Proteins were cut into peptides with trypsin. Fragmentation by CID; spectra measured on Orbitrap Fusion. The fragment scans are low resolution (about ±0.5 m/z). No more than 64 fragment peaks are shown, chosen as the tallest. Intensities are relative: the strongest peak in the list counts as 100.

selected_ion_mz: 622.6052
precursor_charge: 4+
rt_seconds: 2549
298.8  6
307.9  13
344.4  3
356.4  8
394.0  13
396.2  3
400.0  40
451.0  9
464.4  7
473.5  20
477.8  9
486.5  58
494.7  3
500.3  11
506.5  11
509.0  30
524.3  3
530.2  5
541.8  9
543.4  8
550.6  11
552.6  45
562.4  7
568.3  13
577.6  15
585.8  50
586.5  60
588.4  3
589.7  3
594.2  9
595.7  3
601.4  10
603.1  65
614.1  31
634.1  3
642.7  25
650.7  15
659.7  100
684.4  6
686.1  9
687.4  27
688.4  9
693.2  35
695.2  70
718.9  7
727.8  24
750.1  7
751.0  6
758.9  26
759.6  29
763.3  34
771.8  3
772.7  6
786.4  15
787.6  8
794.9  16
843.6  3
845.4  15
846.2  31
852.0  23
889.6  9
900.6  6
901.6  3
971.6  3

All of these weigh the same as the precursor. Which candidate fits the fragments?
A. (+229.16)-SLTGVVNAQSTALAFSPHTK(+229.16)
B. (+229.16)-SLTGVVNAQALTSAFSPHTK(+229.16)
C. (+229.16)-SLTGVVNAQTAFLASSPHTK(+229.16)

Candidate B.

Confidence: 99%
Marked peaks: 307.9 [y3^2]; 356.4 [y4^2]; 400.0 [y5^2]; 473.5 [y6^2]; 506.5 [y12^3]; 509.0 [y7^2]; 568.3 [y14^3]; 585.8 [b10^2]; 588.4 [b4]; 614.1 [y3]; 642.7 [b11^2]; 659.7 [y10^2]; 687.4 [b5]; 688.4 [b5 13C]; 693.2 [b12^2]; 695.2 [y11^2]; 758.9 [y12^2]; 786.4 [b6]; 794.9 [y13^2]; 845.4 [b15^2]; 852.0 [y14^2]; 900.6 [b7]; 901.6 [b7 13C]; 971.6 [b8]